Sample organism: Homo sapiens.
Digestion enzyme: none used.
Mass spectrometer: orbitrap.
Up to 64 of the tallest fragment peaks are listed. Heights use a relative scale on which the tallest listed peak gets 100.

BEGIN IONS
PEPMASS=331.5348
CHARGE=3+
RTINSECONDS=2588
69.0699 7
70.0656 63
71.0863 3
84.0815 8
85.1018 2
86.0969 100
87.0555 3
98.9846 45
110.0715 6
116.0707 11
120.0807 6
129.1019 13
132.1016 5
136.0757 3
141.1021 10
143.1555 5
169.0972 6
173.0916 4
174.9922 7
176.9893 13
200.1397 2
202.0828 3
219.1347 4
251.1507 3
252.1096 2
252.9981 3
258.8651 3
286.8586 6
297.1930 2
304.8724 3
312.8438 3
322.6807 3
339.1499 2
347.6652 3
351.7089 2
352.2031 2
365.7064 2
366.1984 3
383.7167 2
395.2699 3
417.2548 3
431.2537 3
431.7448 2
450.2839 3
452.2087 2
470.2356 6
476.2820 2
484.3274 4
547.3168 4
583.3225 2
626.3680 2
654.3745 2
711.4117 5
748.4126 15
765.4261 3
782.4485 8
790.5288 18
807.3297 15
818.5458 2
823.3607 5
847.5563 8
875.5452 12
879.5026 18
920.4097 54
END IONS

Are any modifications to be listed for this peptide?
The answer is no.

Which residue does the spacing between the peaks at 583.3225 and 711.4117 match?
That is a gap of 128.0892, so it matches lysine (K) (residue mass 128.0950).

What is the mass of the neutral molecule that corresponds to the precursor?
With 1.00728 as the proton mass, (m/z − 1.00728) × 3 = 991.583 Da.

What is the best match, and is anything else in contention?
IPAKLHNSL (prob. 0.99)

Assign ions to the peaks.
immonium L/I 86.0969; immonium P 70.0656; y8 879.5026; immonium K-NH3 84.0815; y7 782.4485; y4 470.2356; immonium H 110.0715; y6 711.4117; y1 132.1016; y2 219.1347; y7-NH3 765.4261; int AKLH 450.2839; b8^2 431.2537; immonium N 87.0555; y8-NH3^2 431.7448; int PAK 297.1930; y5 583.3225